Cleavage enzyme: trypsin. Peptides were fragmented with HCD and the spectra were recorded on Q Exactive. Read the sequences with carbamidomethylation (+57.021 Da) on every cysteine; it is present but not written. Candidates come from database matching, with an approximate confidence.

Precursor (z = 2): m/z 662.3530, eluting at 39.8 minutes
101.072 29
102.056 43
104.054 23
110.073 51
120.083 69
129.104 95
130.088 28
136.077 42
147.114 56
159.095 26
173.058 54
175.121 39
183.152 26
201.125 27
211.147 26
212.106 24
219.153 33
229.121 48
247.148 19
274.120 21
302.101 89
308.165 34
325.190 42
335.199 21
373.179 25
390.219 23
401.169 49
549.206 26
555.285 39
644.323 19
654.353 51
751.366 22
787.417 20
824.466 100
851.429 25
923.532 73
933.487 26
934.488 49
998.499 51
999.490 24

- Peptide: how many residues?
  Length: 13 residues.

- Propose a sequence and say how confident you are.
  GDEVVGIVGYTSK
Probability correct: 0.99
Competing matches: n/a

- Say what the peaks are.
  - 147.11: y1
- 335.20: y3
- 555.29: y5
- 654.35: y6
- 824.47: y8
- 923.53: y9
- 173.06: b2
- 302.10: b3
- 401.17: b4
- 129.10: y1-H2O
- 130.09: y1-NH3
- 373.18: a4
- 102.06: imm(E)
- 136.08: imm(Y)

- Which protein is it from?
  5'-nucleotidase (NT5E, P21589), residues 167 to 179.

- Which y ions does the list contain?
  y1, y3, y5, y6, y8 and y9.